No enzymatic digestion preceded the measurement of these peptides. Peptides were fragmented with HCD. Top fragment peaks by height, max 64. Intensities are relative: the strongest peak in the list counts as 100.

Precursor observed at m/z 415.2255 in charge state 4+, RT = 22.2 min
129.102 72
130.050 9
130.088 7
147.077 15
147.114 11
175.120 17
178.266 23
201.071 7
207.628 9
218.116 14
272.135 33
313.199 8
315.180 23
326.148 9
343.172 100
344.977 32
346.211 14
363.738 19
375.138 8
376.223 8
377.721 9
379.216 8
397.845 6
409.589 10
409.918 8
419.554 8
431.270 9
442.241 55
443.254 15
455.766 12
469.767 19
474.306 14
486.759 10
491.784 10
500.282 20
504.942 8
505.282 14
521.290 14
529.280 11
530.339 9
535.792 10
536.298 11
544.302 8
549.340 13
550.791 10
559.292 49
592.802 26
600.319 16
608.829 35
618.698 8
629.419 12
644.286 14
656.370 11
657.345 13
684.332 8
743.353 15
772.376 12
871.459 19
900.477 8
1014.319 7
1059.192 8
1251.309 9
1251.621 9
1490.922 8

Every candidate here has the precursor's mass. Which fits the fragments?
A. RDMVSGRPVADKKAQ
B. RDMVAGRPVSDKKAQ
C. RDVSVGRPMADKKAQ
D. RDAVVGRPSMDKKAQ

D
Matched b and y ions stand at 6 for A, 6 for B, 6 for C and 12 for D.

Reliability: 99%
What each peak is:
130.050 → y1-NH3
147.077 → y1
218.116 → y2
272.135 → b2
313.199 → VGR internal
315.180 → a3
326.148 → b3-NH3
343.172 → b3
346.211 → y3
377.721 → b7^2+
442.241 → b4
469.767 → b9^2+
474.306 → y4
550.791 → y10-NH3^2+
559.292 → y10^2+
592.802 → b11^2+
600.319 → y11-NH3^2+
608.829 → y11^2+